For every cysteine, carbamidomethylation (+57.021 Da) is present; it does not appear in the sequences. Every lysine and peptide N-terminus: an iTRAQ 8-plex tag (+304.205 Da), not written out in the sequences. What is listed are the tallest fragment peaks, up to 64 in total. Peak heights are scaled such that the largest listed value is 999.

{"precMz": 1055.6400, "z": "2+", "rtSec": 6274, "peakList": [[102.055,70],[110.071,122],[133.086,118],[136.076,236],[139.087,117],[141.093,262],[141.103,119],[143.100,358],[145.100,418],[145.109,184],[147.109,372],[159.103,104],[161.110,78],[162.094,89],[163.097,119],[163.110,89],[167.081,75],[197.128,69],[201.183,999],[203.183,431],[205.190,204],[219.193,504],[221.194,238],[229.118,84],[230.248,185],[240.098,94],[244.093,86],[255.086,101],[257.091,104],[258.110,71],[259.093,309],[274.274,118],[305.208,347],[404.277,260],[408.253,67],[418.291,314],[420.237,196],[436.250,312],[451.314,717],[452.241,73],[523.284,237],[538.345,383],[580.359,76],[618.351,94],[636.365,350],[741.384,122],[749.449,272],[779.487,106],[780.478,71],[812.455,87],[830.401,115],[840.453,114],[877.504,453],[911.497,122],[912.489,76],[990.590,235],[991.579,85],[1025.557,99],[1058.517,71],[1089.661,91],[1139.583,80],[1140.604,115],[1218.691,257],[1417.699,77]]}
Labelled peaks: {"102.06": "immonium E", "305.21": "cleaved tag", "408.25": "a1", "436.25": "b1", "451.31": "y1", "523.28": "b2", "538.35": "y2", "618.35": "b3-H2O", "636.37": "b3", "749.45": "b4", "779.49": "y4", "877.50": "b5", "990.59": "b6", "1089.66": "b7", "1218.69": "b8"}
Proposed peptides: {"MSLLQLVEILQSK": 0.99}
Modifications: only the fixed ones | Monoisotopic mass: 2109.2693 Da | Mass error: -1.8 ppm | Explained intensity: 32% | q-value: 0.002 | Source protein: Unconventional myosin-Ic (MYO1C, O00159) | Observed mass: 2109.265 Da | Order taken from the database: L10-Q11

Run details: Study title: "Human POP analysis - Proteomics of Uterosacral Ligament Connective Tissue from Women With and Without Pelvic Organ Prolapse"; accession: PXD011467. Sample from Homo sapiens. Experimental condition: material: uterosacral ligament connective tissue. Enzyme used for proteolysis: trypsin. The experiment used Q Exactive as its mass spectrometer.